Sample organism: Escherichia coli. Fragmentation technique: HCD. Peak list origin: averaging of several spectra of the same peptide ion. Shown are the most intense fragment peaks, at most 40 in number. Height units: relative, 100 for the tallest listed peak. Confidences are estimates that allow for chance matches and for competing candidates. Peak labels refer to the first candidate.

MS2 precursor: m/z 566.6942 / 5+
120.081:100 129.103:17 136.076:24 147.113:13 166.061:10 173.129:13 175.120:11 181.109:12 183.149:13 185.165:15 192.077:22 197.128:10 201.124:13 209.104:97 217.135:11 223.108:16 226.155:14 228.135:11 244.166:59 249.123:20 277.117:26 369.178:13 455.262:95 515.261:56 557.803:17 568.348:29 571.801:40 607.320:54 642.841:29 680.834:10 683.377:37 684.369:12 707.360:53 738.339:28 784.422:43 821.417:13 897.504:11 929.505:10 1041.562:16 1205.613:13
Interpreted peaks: imm F 120.081, b2 209.104, y4 455.262, y2 244.166, b10++ 515.261, b12++ 607.320, b14++ 707.360, y7 784.422, b11++ 571.801, y6 683.377, b13++ 642.841, y5 568.348, int. FE 277.117, int. FE-CO 249.123, y1-H2O 129.103, y10 1041.562, y2-H2O 226.155, int. SI-CO 173.129, int. SI 201.124, b16-H2O++ 821.417, y1 147.113, y6 isotope 684.369, a2 181.109, y4++ 228.135, y8 897.504
Best candidate: AHPTLHESVGLAAEVFEGSITDLPNPK
P(correct): 99%
Chemical formula: C126H197N33O41; Theoretical neutral mass: 2828.4345 Da; Matched intensity: 80%; Protein match: Dihydrolipoyl dehydrogenase (lpdA, P0A9P0); Protein positions: 444-470